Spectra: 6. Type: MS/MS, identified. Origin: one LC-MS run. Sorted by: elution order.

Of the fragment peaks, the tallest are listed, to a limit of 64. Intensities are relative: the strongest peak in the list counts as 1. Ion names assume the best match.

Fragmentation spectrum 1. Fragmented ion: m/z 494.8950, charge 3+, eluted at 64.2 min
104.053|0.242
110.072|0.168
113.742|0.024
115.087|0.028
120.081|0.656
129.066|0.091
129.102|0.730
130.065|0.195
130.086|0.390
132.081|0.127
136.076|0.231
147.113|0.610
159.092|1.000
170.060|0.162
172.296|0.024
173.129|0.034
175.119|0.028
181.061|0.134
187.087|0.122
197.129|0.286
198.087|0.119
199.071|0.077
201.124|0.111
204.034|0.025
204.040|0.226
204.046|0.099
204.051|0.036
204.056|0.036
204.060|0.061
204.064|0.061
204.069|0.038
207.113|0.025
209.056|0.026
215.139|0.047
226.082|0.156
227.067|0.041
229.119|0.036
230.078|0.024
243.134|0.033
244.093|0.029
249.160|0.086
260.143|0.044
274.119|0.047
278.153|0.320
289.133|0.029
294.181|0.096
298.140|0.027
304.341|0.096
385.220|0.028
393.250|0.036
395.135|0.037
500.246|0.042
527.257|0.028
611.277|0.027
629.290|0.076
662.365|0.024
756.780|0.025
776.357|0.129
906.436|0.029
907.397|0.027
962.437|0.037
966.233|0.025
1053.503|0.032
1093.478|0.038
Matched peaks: y1 147.11; y2 278.15; y5 662.37; y7 906.44; y8 1053.50; y8++ 527.26; b2 244.09; y1-H2O 129.10; y1-NH3 130.09; y2-H2O 260.14; b2-H2O 226.08; b2-NH3 227.07; int. VE-CO 201.12; int. VE 229.12; int. RVE 385.22; int. EDRV 500.25; imm M 104.05; imm F 120.08; imm W 159.09
Call: QDWFEDRVEMK
Conf.: 99%
Stretches of unproven order: Q1-D2, E5-D6, R7-E9

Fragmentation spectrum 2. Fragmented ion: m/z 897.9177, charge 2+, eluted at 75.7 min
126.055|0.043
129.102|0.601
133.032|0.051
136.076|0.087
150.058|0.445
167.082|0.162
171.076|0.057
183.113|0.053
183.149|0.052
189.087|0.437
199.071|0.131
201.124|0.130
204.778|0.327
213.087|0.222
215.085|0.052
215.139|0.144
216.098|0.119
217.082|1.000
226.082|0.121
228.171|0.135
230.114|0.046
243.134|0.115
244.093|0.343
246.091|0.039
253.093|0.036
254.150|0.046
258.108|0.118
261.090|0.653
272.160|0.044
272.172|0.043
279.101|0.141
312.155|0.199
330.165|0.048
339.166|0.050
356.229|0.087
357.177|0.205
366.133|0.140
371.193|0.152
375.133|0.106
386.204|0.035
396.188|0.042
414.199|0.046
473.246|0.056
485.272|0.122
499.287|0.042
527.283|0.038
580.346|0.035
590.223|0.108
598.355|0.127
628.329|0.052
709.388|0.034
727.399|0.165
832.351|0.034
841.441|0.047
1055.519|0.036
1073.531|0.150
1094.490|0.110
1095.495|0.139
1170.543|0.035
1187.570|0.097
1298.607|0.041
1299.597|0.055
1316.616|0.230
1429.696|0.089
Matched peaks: y1 150.06; y2 279.10; y3 366.13; b2 228.17; b3 356.23; b4 485.27; b5 598.36; b6 727.40; b7 841.44; b9 1073.53; b10 1187.57; b11 1316.62; b12 1429.70; y2-H2O 261.09; b5-H2O 580.35; b6-H2O 709.39; b9-H2O 1055.52; b10-NH3 1170.54; b11-H2O 1298.61; b11-NH3 1299.60; int. ELS-H2O 312.16; int. ELS 330.17; int. LEN-H2O 339.17; int. LEN 357.18; int. QEL 371.19; int. MNE 375.13; int. KQE 386.20; int. KQEL 499.29
Call: VKQELENTMNELSEM
Conf.: 99%
Stretches of unproven order: V1-K2, T8-M9

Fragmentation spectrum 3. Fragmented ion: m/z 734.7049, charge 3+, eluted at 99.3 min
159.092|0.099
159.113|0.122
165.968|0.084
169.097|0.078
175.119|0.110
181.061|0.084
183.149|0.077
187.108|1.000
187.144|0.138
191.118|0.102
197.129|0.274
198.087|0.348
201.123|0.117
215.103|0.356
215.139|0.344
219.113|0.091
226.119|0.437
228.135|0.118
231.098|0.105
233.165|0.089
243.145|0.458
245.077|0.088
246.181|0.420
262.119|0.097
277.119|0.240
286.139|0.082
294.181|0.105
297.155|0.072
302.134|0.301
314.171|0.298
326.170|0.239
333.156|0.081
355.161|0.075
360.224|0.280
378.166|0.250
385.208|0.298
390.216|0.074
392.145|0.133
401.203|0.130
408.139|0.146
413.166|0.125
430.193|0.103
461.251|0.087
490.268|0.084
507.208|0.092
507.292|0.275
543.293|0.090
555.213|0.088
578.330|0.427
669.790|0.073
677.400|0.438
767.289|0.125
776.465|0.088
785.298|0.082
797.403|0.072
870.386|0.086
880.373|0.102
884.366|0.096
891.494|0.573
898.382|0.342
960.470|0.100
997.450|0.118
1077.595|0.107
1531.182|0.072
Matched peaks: y2 246.18; y3 360.22; y4 507.29; y5 578.33; y6 677.40; y7 776.47; y8 891.49; y10 1077.60; b2 215.14; b7 898.38; b8 997.45; y4-NH3 490.27; b2-H2O 197.13; b3-H2O 326.17; b7-H2O 880.37; a2 187.14; a7 870.39; int. SVD 302.13; int. VDV 314.17; int. AFN 333.16; int. TEF 378.17; int. DVVA 385.21; int. FNK 390.22; int. FED 392.15; int. SVDV 401.20; int. EDY 408.14; int. QSVD 430.19; int. AFNK 461.25; int. TEFE 507.21
Call: ITEFEDYVQSVDVVAFNKV
Conf.: 99%
Stretches of unproven order: I1-T2, E3-Y7, S10-V11, K18-V19

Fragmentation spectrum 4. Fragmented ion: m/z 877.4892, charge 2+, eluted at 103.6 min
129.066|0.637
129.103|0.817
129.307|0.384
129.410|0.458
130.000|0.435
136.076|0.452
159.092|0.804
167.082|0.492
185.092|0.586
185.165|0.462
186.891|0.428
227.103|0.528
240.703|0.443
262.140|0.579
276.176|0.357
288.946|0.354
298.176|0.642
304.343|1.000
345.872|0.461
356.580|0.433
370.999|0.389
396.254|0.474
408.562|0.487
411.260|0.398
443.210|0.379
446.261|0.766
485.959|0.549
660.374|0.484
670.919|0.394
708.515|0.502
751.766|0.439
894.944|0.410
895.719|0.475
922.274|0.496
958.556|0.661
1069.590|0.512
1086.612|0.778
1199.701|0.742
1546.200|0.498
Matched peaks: y2 262.14; y4 446.26; y9 958.56; y10 1086.61; y11 1199.70; b2 129.07; y1-H2O 129.10; y10-NH3 1069.59; int. PSL 298.18; int. PSLL 411.26
Call: GAEPSLLQSLALQLADK
Conf.: 90%
Stretches of unproven order: G1-A2, E3-L6, S9-Q13, L14-A15, D16-K17

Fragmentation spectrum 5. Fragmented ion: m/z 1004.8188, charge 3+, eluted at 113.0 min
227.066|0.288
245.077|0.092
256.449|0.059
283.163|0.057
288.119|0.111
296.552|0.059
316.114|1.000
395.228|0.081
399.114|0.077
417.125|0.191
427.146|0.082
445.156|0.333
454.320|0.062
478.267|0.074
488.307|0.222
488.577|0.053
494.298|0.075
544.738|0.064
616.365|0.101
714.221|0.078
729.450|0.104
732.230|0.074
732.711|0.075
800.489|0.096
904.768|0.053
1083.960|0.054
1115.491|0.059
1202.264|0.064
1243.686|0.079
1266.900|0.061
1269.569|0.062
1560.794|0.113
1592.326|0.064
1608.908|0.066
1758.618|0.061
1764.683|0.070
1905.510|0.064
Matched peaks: y4 488.31; y5 616.37; y6 729.45; y7 800.49; y11 1243.69; y14 1560.79; b2 245.08; b3 316.11; b4 445.16; b7 732.23; b2-H2O 227.07; b4-H2O 427.15; b7-H2O 714.22; a3 288.12; int. PTPV 395.23; int. EGDD 417.13; int. PTPVV 494.30
Call: (ac)-SDAEGDDVQPTPVVGEMDINTALQEVLK
Conf.: 90%
Stretches of unproven order: S1-D2, G5-D7, V8-V14, G15-M17, D18-T21, E25-K28

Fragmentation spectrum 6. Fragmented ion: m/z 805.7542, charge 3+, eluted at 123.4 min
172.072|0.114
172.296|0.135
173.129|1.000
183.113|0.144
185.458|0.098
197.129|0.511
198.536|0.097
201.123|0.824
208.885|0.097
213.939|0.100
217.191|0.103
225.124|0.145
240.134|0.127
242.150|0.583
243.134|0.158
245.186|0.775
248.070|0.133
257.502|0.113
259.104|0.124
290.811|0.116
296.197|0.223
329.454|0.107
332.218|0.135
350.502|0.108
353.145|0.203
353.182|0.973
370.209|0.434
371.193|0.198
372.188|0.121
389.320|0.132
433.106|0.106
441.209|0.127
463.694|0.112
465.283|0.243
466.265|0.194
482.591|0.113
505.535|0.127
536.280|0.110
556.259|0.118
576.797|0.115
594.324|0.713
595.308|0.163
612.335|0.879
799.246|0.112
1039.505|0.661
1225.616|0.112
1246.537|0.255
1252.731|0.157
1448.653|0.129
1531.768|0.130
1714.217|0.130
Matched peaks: y2 245.19; y3 332.22; b2 242.15; b3 370.21; b5 612.34; b10 1039.51; b2-NH3 225.12; b3-NH3 353.18; b4-H2O 465.28; b4-NH3 466.27; b5-H2O 594.32; b5-NH3 595.31; int. NG 172.07; int. LS-CO 173.13; int. LS-H2O 183.11; int. LS 201.12; int. LE 243.13; int. SC(cam) 248.07; int. SNG 259.10; int. QLE 371.19; int. LSNG 372.19
Call: QLQLEPDGTGLSC(cam)SLSNGLLSLL
Conf.: 90%
Stretches of unproven order: Q1-L2, L4-E5, P6-G10, L11-L20

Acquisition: Proteins were proteolysed with trypsin. Instrument for these spectra: Q Exactive.